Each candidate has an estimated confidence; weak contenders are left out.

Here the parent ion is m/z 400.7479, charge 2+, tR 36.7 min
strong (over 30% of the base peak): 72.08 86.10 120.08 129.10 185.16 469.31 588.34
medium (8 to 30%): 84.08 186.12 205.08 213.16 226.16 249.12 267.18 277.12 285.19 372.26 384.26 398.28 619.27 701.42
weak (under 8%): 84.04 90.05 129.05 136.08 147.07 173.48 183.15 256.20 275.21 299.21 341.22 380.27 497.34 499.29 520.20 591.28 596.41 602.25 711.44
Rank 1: VLGKVVDA
ID confidence: almost certain, 99%
Chemical formula: C36H65N9O11 | Monoisotopic mass: 799.4804 Da | Precursor mass error: +1.1 ppm | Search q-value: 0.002 | Protein: Kinesin-like protein KIF22 (KIF22, Q14807) | Organism: Homo sapiens | Measured neutral mass: 799.481 Da
Annotated peaks: imm V = 72.08; imm K-NH3 = 84.08; imm L/I = 86.10; y(1) = 90.05; a(2) = 185.16; int(GK) = 186.12; y(2) = 205.08; b(2) = 213.16; int(GKV) = 285.19; int(LGK) = 299.21; b(4)-H2O = 380.27; int(GKVV) = 384.26; b(4) = 398.28; b(5) = 497.34; y(6) = 588.34; b(6) = 596.41; y(7) = 701.42; b(7) = 711.44

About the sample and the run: organism=Homo sapiens. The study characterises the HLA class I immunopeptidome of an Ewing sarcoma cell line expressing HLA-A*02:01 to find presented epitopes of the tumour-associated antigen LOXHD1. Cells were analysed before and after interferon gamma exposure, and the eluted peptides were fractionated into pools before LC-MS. Sample conditions: run type: fraction series; strain: SK-N-MC expressing HLA-A*02:01; material: cells; health: Ewing sarcoma; treatment: interferon gamma; dose: 100 IU/mL; time: 24 h; extract: HLA class I peptides (bb7.2 immunoprecipitation); fraction: 3. No protease digestion was performed before the peptides were measured. Spectra from Orbitrap Fusion, fragmentation method HCD.